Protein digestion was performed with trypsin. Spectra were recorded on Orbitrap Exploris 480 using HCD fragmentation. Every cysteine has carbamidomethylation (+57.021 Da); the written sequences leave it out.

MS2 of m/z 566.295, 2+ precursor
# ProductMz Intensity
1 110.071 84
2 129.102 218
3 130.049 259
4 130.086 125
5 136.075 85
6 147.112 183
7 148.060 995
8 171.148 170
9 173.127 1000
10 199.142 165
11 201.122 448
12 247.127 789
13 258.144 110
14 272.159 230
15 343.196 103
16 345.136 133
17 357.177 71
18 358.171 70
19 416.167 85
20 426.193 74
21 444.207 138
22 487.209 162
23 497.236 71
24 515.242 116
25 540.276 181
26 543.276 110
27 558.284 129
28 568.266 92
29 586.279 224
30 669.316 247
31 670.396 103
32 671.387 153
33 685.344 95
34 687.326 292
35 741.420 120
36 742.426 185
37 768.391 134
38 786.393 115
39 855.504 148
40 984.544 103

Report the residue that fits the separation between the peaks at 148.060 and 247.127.
Subtraction gives 99.067, which matches the residue mass of valine (V) (99.068).

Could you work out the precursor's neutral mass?
1130.575 Da = 2 × (m/z − 1.00728).

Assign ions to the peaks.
{"y1-H2O": 130.049, "y1": 148.060, "internal VV-CO": 171.148, "a2": 173.127, "internal VV": 199.142, "b2": 201.122, "y2": 247.127, "b3": 272.159, "b4": 343.196, "internal SGAE": 345.136, "internal GAEV": 357.177, "b7-H2O": 540.276, "b7": 558.284, "b8-H2O": 669.316, "b8": 687.326, "b9-H2O": 768.391, "b9": 786.393}

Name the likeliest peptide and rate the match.
#1 SIAASGAEVVVE (confident, 99%)

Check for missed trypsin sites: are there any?
Zero missed sites.